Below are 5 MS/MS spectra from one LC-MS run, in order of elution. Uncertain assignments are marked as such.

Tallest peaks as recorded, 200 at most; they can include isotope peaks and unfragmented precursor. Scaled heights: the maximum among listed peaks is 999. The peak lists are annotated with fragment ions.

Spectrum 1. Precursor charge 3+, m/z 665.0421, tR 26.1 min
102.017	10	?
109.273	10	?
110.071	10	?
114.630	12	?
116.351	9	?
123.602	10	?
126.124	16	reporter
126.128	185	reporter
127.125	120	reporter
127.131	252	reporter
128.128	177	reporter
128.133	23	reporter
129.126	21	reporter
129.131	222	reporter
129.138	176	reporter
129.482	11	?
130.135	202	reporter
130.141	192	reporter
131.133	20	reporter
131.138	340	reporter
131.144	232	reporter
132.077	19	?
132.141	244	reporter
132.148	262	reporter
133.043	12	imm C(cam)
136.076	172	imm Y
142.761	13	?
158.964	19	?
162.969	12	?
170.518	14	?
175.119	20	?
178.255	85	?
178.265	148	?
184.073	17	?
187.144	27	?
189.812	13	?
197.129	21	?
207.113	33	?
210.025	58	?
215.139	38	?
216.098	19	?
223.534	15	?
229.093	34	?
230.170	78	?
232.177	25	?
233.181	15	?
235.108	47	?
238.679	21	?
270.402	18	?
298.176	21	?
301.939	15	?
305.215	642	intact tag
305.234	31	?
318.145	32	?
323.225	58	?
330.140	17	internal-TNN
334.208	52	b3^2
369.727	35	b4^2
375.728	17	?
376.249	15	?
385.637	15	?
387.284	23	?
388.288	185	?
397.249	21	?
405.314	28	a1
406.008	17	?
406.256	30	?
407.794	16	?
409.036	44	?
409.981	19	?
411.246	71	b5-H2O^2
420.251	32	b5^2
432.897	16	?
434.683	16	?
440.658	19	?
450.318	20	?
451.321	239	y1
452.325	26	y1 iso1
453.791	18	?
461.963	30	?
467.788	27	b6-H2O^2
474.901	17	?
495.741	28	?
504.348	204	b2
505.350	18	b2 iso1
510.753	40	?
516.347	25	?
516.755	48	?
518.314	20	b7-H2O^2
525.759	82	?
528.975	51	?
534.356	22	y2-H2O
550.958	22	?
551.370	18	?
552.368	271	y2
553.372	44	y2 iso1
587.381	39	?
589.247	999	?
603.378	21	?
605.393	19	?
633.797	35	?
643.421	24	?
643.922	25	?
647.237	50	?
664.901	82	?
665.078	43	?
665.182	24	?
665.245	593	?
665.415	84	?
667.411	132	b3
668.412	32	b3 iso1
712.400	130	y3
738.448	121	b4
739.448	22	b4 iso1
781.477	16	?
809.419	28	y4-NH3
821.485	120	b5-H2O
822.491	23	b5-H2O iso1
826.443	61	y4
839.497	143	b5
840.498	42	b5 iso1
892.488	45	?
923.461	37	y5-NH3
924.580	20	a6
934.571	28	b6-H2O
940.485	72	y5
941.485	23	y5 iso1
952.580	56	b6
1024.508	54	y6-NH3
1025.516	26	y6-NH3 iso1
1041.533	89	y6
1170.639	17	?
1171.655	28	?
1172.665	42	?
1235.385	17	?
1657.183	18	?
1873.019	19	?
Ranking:
* K(tmtpro)AYATITNNC(cam)TK(tmtpro) 95%
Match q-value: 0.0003

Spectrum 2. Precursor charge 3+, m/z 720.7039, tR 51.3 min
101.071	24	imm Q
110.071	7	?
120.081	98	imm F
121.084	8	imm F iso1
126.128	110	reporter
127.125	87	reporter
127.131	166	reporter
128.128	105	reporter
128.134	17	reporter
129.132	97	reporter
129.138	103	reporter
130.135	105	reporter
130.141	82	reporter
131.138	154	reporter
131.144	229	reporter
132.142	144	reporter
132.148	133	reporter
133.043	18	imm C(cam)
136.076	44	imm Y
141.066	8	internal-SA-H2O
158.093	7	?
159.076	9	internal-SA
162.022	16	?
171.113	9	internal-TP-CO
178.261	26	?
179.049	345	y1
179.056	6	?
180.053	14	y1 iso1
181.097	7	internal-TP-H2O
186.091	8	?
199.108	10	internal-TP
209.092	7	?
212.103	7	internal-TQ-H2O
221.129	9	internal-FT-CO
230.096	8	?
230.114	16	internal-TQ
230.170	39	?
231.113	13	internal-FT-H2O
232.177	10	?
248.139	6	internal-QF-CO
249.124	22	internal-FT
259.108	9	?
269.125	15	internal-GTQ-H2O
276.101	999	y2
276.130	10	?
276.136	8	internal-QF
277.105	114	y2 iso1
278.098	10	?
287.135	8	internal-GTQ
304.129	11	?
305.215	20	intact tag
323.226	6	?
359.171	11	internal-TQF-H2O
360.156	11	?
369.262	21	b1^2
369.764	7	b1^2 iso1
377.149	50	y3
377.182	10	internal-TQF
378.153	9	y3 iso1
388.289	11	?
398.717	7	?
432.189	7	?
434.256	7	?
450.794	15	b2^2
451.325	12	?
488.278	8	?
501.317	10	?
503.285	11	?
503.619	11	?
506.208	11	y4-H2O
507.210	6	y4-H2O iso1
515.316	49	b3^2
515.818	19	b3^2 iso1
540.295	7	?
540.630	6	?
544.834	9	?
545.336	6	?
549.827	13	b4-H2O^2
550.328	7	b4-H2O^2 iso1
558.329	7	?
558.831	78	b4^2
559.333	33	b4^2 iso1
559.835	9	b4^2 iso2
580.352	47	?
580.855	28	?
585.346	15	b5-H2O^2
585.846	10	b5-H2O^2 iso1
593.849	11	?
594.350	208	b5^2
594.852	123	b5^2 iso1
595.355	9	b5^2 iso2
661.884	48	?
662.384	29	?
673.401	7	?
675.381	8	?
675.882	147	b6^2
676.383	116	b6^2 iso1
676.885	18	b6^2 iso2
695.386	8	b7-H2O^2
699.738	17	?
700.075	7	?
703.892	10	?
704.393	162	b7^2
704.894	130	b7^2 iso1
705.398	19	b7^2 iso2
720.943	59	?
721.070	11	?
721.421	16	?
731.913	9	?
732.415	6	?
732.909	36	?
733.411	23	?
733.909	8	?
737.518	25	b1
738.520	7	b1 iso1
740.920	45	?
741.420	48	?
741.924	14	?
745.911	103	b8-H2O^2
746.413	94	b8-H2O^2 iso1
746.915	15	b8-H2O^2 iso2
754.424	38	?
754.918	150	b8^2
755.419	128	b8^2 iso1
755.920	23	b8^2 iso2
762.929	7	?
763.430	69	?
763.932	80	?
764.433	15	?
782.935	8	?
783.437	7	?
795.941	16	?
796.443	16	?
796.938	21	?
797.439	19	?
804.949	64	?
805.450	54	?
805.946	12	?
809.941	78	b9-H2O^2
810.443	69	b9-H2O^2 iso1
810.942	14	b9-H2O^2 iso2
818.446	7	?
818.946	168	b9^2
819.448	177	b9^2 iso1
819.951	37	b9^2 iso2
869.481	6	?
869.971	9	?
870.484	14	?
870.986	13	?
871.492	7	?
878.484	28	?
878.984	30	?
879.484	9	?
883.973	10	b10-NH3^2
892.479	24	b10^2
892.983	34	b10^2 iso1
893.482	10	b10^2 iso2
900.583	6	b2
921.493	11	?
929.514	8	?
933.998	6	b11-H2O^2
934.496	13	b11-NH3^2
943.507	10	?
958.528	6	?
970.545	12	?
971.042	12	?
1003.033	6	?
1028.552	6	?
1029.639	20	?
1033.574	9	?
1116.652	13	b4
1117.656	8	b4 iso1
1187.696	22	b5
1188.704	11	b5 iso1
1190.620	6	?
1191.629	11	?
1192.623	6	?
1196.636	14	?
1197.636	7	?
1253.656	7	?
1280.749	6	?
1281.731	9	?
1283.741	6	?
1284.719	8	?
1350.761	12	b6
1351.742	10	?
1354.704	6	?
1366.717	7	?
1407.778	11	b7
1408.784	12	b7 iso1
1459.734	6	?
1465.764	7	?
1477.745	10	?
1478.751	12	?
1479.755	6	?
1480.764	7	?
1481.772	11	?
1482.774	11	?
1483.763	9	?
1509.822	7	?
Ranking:
* (tmtpro)-K(tmtpro)YESAYGTQFTPC(cam) 99%
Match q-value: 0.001

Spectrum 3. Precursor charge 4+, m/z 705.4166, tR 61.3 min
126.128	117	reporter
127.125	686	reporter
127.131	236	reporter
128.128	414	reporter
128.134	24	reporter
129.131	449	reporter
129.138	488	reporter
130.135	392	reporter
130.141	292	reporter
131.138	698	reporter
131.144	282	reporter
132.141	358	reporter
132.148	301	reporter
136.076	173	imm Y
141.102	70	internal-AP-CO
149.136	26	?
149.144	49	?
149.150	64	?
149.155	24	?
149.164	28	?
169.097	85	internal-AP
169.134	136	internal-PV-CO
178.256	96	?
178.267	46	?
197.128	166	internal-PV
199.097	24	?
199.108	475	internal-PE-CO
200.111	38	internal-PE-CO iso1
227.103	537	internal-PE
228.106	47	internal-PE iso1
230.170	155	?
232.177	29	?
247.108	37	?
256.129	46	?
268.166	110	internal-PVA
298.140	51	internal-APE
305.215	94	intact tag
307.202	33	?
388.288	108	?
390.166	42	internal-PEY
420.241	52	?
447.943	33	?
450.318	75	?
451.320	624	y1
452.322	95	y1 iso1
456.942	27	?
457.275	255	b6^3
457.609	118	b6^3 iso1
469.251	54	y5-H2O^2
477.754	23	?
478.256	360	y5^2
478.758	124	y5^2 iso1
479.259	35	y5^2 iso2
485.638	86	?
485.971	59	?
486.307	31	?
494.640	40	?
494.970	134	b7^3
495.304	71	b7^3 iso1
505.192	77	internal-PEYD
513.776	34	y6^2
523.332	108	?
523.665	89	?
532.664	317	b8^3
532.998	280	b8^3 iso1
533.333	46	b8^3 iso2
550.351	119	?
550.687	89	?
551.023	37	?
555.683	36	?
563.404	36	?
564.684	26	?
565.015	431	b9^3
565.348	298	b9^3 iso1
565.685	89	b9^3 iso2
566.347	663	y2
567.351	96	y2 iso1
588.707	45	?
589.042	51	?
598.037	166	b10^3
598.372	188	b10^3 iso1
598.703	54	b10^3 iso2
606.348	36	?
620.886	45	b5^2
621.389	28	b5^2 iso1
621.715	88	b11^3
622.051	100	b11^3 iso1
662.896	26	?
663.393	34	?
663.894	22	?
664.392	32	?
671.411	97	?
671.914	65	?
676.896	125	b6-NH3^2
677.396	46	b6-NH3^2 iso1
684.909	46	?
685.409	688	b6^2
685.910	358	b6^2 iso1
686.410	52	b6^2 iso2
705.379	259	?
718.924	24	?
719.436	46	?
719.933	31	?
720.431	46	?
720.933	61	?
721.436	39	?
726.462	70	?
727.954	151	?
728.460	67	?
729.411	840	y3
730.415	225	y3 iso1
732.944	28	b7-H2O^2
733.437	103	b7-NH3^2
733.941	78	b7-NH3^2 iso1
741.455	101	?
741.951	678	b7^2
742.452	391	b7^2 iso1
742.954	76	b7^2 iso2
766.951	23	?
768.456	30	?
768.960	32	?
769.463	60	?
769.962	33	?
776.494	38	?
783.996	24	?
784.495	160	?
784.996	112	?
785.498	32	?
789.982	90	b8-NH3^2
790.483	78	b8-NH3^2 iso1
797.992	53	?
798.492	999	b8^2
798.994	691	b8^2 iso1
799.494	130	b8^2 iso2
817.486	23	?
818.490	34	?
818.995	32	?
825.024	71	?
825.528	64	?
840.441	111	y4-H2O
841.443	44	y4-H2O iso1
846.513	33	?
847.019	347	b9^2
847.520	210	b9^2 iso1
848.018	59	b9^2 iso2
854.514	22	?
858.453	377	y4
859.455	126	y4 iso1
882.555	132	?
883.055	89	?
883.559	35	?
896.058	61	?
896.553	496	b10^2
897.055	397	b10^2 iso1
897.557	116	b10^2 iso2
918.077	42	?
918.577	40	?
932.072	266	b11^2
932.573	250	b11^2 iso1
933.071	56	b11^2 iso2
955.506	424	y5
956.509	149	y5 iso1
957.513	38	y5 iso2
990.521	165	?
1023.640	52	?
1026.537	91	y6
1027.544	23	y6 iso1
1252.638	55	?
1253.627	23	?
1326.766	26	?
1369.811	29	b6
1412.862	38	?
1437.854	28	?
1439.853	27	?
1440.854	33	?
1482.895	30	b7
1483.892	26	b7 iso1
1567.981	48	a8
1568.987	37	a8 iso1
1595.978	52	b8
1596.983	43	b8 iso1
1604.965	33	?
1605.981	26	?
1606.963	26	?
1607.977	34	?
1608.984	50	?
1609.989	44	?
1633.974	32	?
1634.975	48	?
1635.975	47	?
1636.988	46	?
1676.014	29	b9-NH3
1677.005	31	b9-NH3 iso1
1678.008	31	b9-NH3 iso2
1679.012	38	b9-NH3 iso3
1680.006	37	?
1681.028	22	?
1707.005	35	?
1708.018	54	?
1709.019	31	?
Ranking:
* (tmtpro)-K(tmtpro)FAREEIIPVAPEYDK(tmtpro) at M+1 99%
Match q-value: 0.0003

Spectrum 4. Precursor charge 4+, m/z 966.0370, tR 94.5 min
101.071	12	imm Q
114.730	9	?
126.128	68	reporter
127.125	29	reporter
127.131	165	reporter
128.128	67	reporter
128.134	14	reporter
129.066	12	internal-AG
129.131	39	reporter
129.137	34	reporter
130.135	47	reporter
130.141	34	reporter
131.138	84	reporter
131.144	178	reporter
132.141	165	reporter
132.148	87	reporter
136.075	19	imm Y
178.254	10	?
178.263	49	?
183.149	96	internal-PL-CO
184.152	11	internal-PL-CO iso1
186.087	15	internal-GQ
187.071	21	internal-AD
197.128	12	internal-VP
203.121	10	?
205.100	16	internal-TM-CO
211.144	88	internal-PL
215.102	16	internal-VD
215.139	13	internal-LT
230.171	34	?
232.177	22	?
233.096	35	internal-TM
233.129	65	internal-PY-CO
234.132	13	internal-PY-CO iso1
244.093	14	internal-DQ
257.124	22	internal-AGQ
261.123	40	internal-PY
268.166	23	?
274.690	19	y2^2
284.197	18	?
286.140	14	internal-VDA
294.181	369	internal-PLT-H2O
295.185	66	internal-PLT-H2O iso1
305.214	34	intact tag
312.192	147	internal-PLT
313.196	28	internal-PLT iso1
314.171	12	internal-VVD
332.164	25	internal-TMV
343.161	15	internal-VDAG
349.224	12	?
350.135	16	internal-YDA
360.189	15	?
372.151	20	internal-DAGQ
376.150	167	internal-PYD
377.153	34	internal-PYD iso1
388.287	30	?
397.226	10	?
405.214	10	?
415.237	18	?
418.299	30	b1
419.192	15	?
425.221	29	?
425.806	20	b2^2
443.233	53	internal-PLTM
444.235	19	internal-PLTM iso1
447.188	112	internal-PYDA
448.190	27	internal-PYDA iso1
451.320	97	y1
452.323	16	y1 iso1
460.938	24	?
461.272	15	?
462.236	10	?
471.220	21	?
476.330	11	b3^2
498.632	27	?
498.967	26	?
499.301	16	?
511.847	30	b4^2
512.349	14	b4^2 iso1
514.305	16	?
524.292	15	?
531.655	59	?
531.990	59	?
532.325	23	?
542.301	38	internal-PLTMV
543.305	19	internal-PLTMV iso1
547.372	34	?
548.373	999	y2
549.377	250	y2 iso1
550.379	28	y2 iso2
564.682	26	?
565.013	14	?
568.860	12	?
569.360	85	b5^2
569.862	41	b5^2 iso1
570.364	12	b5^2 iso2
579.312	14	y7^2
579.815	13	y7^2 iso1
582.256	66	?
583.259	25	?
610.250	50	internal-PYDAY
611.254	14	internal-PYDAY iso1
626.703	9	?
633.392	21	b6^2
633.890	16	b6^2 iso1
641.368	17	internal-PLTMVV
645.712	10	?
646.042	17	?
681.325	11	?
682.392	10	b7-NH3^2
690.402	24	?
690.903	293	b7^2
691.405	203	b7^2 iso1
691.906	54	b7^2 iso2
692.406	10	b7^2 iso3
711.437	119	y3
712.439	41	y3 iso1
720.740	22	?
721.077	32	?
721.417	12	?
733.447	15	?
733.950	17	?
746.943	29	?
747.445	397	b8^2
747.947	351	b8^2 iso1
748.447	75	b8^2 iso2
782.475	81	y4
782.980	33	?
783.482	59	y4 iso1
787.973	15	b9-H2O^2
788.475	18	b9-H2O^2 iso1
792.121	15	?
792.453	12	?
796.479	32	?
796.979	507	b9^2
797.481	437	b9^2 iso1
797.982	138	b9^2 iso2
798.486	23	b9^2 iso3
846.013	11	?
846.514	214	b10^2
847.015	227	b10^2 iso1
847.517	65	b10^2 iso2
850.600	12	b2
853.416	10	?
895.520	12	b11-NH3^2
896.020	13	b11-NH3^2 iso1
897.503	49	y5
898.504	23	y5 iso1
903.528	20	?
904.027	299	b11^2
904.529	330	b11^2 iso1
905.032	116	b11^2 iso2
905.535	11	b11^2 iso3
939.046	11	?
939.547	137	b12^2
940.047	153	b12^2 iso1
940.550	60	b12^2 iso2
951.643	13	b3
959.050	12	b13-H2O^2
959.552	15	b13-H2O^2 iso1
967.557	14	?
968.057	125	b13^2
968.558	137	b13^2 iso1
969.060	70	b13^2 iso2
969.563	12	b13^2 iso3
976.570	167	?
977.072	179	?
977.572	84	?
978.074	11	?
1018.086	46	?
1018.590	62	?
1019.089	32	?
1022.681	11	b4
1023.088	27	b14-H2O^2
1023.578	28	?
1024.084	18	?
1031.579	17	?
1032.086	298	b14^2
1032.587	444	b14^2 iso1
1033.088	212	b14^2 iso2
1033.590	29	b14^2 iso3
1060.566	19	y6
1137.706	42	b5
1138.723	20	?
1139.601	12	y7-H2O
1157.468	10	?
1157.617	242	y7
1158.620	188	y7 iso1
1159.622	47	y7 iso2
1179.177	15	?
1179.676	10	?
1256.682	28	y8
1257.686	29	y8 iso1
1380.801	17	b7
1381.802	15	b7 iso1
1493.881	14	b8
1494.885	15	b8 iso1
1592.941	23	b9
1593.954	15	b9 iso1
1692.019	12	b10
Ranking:
* (tmtpro)-IK(tmtpro)TADQDLVVDAGQPLTMVVPYDAYPK(tmtpro) at M+1 65%
* (tmtpro)-IK(tmtpro)TADQDLVVDAGQ(deam)PLTMVVPYDAYPK(tmtpro) 35%

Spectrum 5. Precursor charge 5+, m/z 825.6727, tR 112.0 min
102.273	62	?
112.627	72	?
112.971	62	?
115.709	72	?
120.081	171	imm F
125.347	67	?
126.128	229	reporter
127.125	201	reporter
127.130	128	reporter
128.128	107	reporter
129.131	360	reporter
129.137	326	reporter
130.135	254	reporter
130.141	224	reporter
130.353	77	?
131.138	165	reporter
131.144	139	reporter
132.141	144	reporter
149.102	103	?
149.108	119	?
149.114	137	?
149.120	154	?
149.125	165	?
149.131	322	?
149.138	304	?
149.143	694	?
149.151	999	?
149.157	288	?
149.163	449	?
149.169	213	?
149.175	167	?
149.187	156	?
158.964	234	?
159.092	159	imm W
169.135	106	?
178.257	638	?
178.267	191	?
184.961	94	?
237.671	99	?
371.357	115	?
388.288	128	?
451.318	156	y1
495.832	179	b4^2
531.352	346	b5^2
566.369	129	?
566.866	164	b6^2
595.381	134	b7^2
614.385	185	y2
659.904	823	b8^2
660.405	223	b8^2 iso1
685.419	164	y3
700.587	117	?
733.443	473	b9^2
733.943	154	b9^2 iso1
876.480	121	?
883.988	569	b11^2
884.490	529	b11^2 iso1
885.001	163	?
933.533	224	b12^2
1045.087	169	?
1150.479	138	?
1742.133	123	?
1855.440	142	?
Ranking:
* (tmtpro)-GK(tmtpro)PVAAGEFWDVVAITAADEK(tmtpro)QELAYK(tmtpro) at M+1 85%
* something unlisted 15%
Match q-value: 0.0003

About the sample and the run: Sample origin: Mus musculus. Recorded for this sample: material: heart. Enzymatic digestion was performed using trypsin. Acquired on Orbitrap Fusion Lumos with HCD.